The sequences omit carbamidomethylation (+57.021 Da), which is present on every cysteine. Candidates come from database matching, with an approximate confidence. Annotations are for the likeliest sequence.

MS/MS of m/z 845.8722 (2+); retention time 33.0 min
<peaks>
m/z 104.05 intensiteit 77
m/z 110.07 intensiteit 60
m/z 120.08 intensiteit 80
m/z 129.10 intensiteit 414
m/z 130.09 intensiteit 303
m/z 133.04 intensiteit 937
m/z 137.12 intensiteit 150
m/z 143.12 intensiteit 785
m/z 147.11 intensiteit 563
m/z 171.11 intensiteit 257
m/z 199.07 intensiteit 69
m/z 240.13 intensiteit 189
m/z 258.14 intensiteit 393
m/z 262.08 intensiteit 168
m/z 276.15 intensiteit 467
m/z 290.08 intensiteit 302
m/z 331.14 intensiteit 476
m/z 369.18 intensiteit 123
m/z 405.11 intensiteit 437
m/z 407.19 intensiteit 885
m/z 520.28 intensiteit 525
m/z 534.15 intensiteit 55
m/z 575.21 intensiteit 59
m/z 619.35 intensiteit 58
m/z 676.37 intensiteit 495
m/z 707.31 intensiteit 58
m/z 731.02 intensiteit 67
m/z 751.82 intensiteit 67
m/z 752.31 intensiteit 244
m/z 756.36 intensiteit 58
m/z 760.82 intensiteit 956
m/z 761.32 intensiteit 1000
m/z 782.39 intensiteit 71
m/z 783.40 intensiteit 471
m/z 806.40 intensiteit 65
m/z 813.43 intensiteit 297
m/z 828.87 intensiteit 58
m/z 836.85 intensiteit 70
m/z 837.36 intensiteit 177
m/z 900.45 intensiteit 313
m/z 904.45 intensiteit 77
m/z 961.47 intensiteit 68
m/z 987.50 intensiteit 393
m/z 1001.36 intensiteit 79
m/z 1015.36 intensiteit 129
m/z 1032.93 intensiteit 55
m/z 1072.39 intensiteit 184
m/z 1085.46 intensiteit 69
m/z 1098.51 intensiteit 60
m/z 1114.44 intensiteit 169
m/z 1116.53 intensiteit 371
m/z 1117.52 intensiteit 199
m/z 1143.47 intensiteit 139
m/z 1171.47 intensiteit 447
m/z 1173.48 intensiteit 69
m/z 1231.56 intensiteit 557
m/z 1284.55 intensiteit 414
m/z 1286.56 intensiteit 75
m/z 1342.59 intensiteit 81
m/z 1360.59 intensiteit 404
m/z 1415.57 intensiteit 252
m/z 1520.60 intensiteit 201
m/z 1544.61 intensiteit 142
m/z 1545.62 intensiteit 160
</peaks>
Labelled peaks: y(1) 147.11, y(2) 276.15, y(3) 407.19, y(4) 520.28, y(5) 619.35, y(6) 676.37, y(7) 813.43, y(8) 900.45, y(9) 987.50, y(10) 1116.53, y(11) 1231.56, y(12) 1360.59, y(13)++ 760.82, b(2) 171.11, b(3) 331.14, b(5) 575.21, b(10) 1072.39, b(11) 1171.47, b(12) 1284.55, b(13) 1415.57, b(14) 1544.61, y(1)-H2O 129.10, y(1)-NH3 130.09, y(2)-H2O 258.14, y(10)-H2O 1098.51, y(12)-H2O 1342.59, y(13)-H2O++ 751.82, y(13)-NH3++ 752.31, a(2) 143.12, a(11) 1143.47, precursor-NH3++ 837.36, internal-CE-CO 262.08, internal-CE 290.08, internal-CED 405.11, internal-CEDE 534.15, immonium M 104.05, immonium H 110.07, immonium C(cam) 133.04, y(13)++ isotope 761.32, b(14) isotope 1545.62
Peptide call: GICEDESSHGVIMEK (very high)
Calculated mass: 1689.7338 Da
Share of listed intensity explained: 84%
Backbone bonds with an ion: 13 of 14
Order not fixed by the main ion series: G1-I2

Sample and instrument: Sample species: Homo sapiens. Sample conditions: extract: whole proteome; method: triplex SILAC (light/medium/heavy), basic reversed-phase fractionation, Q Exactive; silac mix: light lenalidomide 1 uM, medium lenalidomide 10 uM, heavy DMSO; fraction: 08. The proteins had been digested by trypsin. Fragmentation method: HCD.